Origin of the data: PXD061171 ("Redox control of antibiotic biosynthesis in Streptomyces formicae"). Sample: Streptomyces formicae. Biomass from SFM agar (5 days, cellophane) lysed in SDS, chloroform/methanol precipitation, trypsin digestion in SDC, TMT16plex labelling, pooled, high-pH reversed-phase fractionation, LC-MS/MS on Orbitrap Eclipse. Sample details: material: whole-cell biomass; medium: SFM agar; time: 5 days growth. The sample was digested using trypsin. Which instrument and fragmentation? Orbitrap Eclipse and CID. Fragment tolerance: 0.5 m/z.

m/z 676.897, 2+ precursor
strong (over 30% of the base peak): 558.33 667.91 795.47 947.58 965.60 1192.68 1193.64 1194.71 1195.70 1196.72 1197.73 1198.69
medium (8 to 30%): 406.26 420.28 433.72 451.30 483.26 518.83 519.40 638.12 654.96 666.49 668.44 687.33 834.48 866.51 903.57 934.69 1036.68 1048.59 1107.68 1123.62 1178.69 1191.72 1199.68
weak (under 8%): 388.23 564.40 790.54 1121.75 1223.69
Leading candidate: [TMTpro]-TLFEAVAAAR, probability 0.99
Modifications: a TMTpro tag on the N-terminus
Formula: C55[13C]7H102N14[15N]2O17
Bond coverage: 9 of 9
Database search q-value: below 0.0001
Ion assignments: y(4) = 388.23, b(1) = 406.26, b(2) = 519.40, y(6) = 558.33, b(3) = 666.49, precursor-18(2+) = 667.91, y(7) = 687.33, b(4) = 795.47, y(8) = 834.48, b(5) = 866.51, y(9) = 947.58, b(6) = 965.60, b(7) = 1036.68, b(8) = 1107.68, b(9) = 1178.69